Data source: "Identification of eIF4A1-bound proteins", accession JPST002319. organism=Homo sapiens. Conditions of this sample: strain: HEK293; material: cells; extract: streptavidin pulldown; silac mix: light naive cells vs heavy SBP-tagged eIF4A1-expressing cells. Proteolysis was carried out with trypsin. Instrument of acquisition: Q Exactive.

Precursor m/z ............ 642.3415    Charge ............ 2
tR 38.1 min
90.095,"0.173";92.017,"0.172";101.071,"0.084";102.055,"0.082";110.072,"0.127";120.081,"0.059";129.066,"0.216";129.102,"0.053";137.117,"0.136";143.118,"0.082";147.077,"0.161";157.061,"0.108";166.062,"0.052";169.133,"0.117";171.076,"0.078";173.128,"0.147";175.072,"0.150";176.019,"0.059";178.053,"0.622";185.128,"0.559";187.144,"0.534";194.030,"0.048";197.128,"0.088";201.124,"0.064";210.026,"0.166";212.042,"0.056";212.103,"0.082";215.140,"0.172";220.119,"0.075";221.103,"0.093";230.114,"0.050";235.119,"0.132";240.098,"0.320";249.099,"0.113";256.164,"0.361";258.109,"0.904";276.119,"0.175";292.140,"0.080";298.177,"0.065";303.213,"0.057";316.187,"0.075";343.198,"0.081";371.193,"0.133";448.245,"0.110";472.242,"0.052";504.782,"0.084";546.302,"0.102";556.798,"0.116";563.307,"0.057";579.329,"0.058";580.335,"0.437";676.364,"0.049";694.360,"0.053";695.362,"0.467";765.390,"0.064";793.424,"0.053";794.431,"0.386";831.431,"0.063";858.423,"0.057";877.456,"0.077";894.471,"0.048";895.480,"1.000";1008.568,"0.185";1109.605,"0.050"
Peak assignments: 101.071 (imm Q); 147.077 (a(2)+); 157.061 (b(2)-H2O+); 173.128 (internal TV-CO); 175.072 (b(2)+); 185.128 (y(1)+); 187.144 (internal TI-CO); 197.128 (internal TI-H2O); 201.124 (internal TV); 215.140 (internal TI); 258.109 (b(3)-H2O+); 276.119 (b(3)+); 298.177 (internal TIT-H2O); 316.187 (internal TIT); 371.193 (b(4)-H2O+); 448.245 (y(7)++); 472.242 (b(5)-H2O+); 504.782 (y(8)++); 546.302 (y(9)-H2O++); 563.307 (y(4)-NH3+); 580.335 (y(4)+); 695.362 (y(5)+); 794.431 (y(6)+); 895.480 (y(7)+); 1008.568 (y(8)+); 1109.605 (y(9)+)
Likeliest peptide: SSTITVDQMK[Label:13C(6)15N(2)]R[Label:13C(6)15N(4)] (prob. 0.99)
Modified residues: a heavy SILAC label on K10 and a heavy SILAC label on R11
Formula: C39[13C]12H92N10[15N]6O19S
Theoretical neutral mass: 1282.6670 Da
Matched intensity: 59%
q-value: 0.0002
Protein match: Programmed cell death protein 4 (PDCD4, Q53EL6)
Protein's organism: Homo sapiens
Neutral mass: 1282.668 Da